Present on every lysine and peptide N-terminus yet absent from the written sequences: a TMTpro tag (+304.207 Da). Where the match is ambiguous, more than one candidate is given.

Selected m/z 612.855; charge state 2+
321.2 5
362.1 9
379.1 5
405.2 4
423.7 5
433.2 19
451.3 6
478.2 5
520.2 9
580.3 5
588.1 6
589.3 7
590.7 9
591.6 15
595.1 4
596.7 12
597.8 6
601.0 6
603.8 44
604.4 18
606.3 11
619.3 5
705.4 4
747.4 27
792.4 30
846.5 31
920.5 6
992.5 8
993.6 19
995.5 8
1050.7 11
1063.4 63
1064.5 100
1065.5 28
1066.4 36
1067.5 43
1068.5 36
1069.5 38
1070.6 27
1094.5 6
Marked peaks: 362.1 = y3-NH3, 379.1 = y3, 405.2 = a1, 433.2 = b1, 478.2 = y4, 520.2 = b2, 589.3 = y5-NH3, 603.8 = parent-H2O++, 606.3 = y5, 619.3 = b3, 705.4 = y6, 747.4 = b4, 792.4 = y7, 846.5 = b5, 993.6 = b6, 1050.7 = b7
Ranked matches: {"QSVQVFGR": "high"}
Modified residues: only the fixed ones
Chemical formula: C48[13C]7H90N14[15N]2O15
Explained intensity: 33%
Backbone bonds with an ion: 7 of 7
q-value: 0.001
Organism: Mus musculus
Precursor neutral mass: 1223.695 Da
Specificity: one end was not made by the enzyme

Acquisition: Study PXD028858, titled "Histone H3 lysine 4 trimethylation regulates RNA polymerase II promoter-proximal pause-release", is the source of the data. Sample source (organism): Mus musculus. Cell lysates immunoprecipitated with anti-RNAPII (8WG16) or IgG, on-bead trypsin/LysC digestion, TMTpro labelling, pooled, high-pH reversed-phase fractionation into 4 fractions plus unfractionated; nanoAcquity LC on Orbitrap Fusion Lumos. Sample details: strain: E14 embryonic stem cells, DPY30-mAID; material: cells; extract: immunoprecipitate; mixed conditions: vehicle (DMSO) 0 h and auxin 8 h; anti-RNA polymerase II and IgG control pull-downs. Protein cleavage by trypsin. Run on Orbitrap Fusion Lumos, fragmented with CID. Expect fragment mass errors of up to 0.5 m/z.